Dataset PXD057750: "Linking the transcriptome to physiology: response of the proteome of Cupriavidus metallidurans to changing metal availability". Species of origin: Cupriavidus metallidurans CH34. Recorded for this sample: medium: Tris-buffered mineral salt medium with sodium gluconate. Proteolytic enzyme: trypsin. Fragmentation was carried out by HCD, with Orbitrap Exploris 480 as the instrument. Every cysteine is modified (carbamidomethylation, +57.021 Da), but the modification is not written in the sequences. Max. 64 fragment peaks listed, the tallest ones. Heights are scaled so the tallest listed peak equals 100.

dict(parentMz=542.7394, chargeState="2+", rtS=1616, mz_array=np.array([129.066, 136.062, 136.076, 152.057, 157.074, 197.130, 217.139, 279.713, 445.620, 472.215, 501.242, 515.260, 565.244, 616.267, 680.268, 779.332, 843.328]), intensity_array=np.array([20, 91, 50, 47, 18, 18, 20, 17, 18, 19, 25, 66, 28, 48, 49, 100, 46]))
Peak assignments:
| m/z | ion |
|---|---|
| 565.244 | y4 |
| 680.268 | y5 +D |
| 843.328 | y6 +Y |
| 129.066 | b2 +GA |
| 501.242 | y4-CH4SO |
| 616.267 | y5-CH4SO |
| 779.332 | y6-CH4SO |
| 136.076 | immonium Y |
Leading candidate: GAIYDEM[+15.9949]NR 99%
Modifications: oxidation on M7; Formula: C44H69N13O17S; Calculated monoisotopic mass: 1083.4655 Da; Precursor mass error: -1.2 ppm; Matched intensity: 54%; Cleavages seen: 4 of 8; Order not shown by the fragments: G1-A2, E6-R9